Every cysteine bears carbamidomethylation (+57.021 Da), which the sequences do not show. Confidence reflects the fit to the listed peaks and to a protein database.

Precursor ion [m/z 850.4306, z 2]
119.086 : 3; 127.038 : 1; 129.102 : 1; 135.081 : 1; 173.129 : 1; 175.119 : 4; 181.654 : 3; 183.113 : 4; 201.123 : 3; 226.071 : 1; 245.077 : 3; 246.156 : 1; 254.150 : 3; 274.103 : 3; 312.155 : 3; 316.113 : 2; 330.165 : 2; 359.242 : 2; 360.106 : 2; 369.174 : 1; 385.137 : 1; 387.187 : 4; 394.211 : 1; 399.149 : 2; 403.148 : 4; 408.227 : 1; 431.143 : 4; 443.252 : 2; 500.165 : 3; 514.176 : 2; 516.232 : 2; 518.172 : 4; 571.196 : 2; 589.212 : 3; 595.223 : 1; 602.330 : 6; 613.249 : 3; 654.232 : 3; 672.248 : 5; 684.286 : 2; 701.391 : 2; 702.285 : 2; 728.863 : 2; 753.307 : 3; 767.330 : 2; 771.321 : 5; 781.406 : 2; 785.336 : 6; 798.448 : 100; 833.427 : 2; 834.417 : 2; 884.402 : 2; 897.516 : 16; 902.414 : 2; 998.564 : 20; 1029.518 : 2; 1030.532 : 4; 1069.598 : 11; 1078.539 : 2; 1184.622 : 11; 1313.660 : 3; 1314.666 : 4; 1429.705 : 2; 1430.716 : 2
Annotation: [(175.119, "y(1) +R"), (246.156, "y(2) +A"), (359.242, "y(3) +L"), (602.330, "y(6) +GGE"), (701.391, "y(7) +V"), (798.448, "y(8) +P"), (897.516, "y(9) +V"), (998.564, "y(10) +T"), (1069.598, "y(11) +A"), (1184.622, "y(12) +D"), (1313.660, "y(13) +E"), (201.123, "b(2) +IS"), (387.187, "b(4) +AD"), (516.232, "b(5) +E"), (702.285, "b(7) +DA"), (902.414, "b(9) +TV"), (781.406, "y(8)-NH3"), (183.113, "b(2)-H2O"), (254.150, "b(3)-H2O"), (369.174, "b(4)-H2O"), (613.249, "b(6)-H2O"), (684.286, "b(7)-H2O"), (785.336, "b(8)-H2O"), (884.402, "b(9)-H2O"), (173.129, "a(2)"), (245.077, "internal-DE"), (274.103, "internal-SAD"), (316.113, "internal-ADE"), (360.106, "internal-DED"), (403.148, "internal-SADE"), (431.143, "internal-ADED"), (1314.666, "y(13) iso1")]
Hits:
  ISADEDATVPVGGELAR [99%]
Chemical formula: C71H118N20O28; Theoretical neutral mass: 1698.8424 Da; Intensity explained: 77%; Measured neutral mass: 1698.847 Da; Specificity: one end was not made by the enzyme

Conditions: Source organism: Mycobacterium tuberculosis H37Rv. Protein cleavage by trypsin. Recorded on Orbitrap Eclipse.